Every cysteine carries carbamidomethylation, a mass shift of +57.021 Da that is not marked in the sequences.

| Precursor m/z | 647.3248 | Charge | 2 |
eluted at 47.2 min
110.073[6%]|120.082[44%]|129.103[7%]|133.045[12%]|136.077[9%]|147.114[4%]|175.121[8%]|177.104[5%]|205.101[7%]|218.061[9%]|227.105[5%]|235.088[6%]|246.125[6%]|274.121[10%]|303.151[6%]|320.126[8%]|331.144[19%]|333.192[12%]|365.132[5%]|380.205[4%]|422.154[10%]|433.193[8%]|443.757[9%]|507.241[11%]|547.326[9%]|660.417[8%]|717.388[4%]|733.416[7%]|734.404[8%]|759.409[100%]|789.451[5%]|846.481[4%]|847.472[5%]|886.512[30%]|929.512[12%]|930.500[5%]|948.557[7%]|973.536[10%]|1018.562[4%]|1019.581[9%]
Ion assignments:
175.121: y(1)+
333.192: y(3)+
759.409: y(7)+
380.205: y(7)++
929.512: y(9)+
205.101: b(2)+
365.132: b(3)+
422.154: b(4)+
177.104: a(2)+
218.061: int CG
120.082: immonium F
133.045: immonium C(cam)
Sequence: GFCGIPITDTGR
Match confidence: 99%
Elemental formula: C55H88N16O18S
Precursor mass error: +12.9 ppm
Intensity explained: 50%
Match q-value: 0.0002
Organism: Homo sapiens
Observed mass: 1292.635 Da
Order not shown by the fragments: G1-F2, P6-D9, T10-G11

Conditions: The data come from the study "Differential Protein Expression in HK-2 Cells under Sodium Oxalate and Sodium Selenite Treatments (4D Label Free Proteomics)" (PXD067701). This sample is of Homo sapiens origin. Experimental condition: strain: HK-2; material: cells. Protease for the digest: trypsin. Instrument: Q Exactive, HCD.